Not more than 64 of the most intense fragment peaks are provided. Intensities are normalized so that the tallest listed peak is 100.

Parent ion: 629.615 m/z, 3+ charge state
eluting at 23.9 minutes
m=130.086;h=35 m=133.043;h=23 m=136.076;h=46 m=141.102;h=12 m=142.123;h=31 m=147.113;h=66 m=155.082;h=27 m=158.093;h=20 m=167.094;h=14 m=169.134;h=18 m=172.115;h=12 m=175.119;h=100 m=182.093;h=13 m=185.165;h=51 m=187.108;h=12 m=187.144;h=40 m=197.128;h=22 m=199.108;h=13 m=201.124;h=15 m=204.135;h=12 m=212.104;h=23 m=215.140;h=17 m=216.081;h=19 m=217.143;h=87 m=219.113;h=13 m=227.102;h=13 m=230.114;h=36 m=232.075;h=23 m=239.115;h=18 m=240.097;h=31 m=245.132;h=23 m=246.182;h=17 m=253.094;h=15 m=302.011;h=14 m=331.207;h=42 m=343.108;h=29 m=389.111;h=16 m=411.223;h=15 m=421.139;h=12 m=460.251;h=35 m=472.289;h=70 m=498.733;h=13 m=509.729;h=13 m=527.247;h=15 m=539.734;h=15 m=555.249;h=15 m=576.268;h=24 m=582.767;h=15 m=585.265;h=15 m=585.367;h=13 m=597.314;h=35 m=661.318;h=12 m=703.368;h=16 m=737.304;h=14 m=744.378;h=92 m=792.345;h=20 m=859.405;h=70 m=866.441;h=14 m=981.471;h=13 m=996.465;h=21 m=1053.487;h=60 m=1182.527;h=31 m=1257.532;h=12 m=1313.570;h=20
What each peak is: [(175.119, "y1 +R"), (331.207, "y3 +GV"), (460.251, "y4 +E"), (597.314, "y5 +H"), (744.378, "y6 +F"), (859.405, "y7 +D"), (996.465, "y8 +H"), (498.733, "y8++"), (1053.487, "y9 +G"), (527.247, "y9++"), (1182.527, "y10 +E"), (1313.570, "y11 +M"), (737.304, "y12++ +C[Carbamidomethyl]"), (215.140, "b2 +IT"), (158.093, "y1-NH3"), (582.767, "y10-H2O++"), (197.128, "b2-H2O"), (187.144, "a2"), (133.043, "imm. C(cam)")]
Interpretation: ITQAC[Carbamidomethyl]MEGHDFHEGVR - almost certain
Modified residues: carbamidomethylation on C5
Molecular formula: C78H119N25O26S2
Calculated monoisotopic mass: 1885.8200 Da
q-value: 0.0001
From protein: 3-hydroxyisobutyryl-CoA hydrolase, mitochondrial (Hibch, Q8QZS1)
Species: Mus musculus
Measured neutral mass: 1885.823 Da

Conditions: This sample is of Mus musculus origin. Experimental condition: material: LSK cells (Lin- Sca-1+ c-Kit+ hematopoietic stem and progenitor cells); method: GeLC-MS/MS, Q Exactive HF, positive ion mode; fraction: gel band 04. The digestion used trypsin.